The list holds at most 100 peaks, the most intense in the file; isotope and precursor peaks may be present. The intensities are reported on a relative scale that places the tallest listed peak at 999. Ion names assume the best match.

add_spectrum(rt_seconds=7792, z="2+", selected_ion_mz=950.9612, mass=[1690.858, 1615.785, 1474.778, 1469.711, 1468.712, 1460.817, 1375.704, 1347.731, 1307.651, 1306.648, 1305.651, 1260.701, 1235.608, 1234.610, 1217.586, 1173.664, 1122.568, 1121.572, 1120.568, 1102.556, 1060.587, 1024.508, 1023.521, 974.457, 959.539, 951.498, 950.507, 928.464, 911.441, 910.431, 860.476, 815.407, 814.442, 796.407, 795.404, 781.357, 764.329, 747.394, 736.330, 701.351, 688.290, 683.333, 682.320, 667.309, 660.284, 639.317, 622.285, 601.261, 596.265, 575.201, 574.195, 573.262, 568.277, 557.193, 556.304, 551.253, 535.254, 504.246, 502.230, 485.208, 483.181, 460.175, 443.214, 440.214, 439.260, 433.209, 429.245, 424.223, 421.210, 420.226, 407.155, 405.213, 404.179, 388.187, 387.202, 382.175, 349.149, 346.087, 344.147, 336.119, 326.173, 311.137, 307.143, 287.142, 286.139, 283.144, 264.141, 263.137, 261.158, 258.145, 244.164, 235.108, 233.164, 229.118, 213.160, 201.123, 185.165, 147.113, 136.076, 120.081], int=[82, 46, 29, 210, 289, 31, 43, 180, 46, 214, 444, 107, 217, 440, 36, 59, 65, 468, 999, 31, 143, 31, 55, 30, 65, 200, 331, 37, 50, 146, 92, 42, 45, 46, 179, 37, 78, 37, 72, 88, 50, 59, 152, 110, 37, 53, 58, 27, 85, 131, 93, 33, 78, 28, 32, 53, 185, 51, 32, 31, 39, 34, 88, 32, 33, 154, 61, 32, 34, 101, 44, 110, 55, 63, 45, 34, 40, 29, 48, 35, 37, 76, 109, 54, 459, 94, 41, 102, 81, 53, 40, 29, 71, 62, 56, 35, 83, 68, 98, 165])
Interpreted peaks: 120.08 imm F | 136.08 imm Y | 147.11 y1+ | 201.12 DL-CO internal | 229.12 DL internal | 233.16 LF-CO internal | 235.11 YA internal | 258.15 a3+ | 261.16 LF internal | 283.14 FY-CO internal | 286.14 b3+ | 287.14 b3+ M+1 | 307.14 y2+ | 311.14 FY internal | 326.17 PLD internal | 349.15 YAN internal | 382.18 FYA internal | 405.21 a4+ | 420.23 y3+ | 424.22 LFY internal | 433.21 b4+ | 440.21 NPLD internal | 535.25 y4+ | 568.28 a5+ | 596.27 b5+ | 639.32 a6+ | 667.31 b6+ | 682.32 y5+ | 701.35 PLDLFD internal | 764.33 b7-NH3+ | 781.36 b7+ | 795.40 y6+ | 796.41 y6+ M+1 | 910.43 y7+ | 911.44 y7+ M+1 | 974.46 b9-NH3+ | 1023.52 y8+ | 1102.56 y9-H2O+ | 1120.57 y9+ | 1121.57 y9+ M+1 | 1122.57 y9+ M+2 | 1217.59 y10-NH3+ | 1234.61 y10+ | 1235.61 y10+ M+1 | 1305.65 y11+ | 1306.65 y11+ M+1 | 1307.65 y11+ M+2 | 1468.71 y12+ | 1469.71 y12+ M+1 | 1615.79 y13+
Sequence: GDLFYANPLDLFDLC[+57.0215]K (secure)
Modifications: carbamidomethylation on C15
Formula: C88H129N19O26S
Precursor mass error: +0.1 ppm
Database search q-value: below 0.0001

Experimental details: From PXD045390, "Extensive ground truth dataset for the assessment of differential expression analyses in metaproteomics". Proteolysis: trypsin. Instrument: Orbitrap Exploris 480; fragmentation: HCD.